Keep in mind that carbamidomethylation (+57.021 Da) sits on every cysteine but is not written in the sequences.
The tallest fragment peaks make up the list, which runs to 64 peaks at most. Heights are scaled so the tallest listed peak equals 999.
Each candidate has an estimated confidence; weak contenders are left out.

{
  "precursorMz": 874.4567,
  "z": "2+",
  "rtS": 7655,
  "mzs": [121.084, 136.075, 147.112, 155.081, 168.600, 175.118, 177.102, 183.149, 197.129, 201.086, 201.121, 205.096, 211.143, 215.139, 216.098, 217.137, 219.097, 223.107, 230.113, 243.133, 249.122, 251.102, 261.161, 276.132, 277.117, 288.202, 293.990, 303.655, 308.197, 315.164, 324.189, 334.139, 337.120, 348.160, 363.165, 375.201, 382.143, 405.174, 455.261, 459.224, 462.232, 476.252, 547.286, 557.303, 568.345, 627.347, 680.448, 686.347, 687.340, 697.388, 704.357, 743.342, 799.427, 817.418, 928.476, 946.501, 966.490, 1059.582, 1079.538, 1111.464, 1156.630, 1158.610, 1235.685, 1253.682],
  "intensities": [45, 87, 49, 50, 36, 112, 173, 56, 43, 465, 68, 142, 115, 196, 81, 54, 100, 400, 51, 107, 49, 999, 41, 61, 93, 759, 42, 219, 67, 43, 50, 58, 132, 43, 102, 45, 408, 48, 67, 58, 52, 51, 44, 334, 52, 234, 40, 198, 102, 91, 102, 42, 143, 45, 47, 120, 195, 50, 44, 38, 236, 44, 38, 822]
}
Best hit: SYMLPPLFLEPGDLR (confident)
PTMs: none | Calculated monoisotopic mass: 1746.9015 Da | Explained intensity: 64% | Bond coverage: 11 of 14 | Taxon: Homo sapiens | Neutral mass: 1746.899 Da
Matched peaks: 136.075 is immonium Y, 155.081 is int(PG), 175.118 is y1, 183.149 is int(LP-28), 211.143 is int(LP), 215.139 is int(LE-28), 223.107 is a2, 243.133 is int(LE), 251.102 is b2, 261.161 is int(LF), 288.202 is y2, 308.197 is int(LPP), 382.143 is b3, 455.261 is int(PPLF), 557.303 is y5, 568.345 is int(PPLFL), 627.347 is y11^2, 686.347 is y6, 697.388 is int(PPLFLE), 799.427 is y7, 946.501 is y8, 1059.582 is y9, 1156.630 is y10, 1235.685 is y11-18, 1253.682 is y11

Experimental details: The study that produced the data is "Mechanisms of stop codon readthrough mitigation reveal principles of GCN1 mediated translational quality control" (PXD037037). Species listed for the study: Caenorhabditis elegans and Homo sapiens. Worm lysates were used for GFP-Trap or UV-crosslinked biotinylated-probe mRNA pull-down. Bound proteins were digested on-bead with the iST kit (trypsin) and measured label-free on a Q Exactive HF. Proteins were digested with trypsin. The spectra come from Q Exactive HF, and fragmentation was by HCD.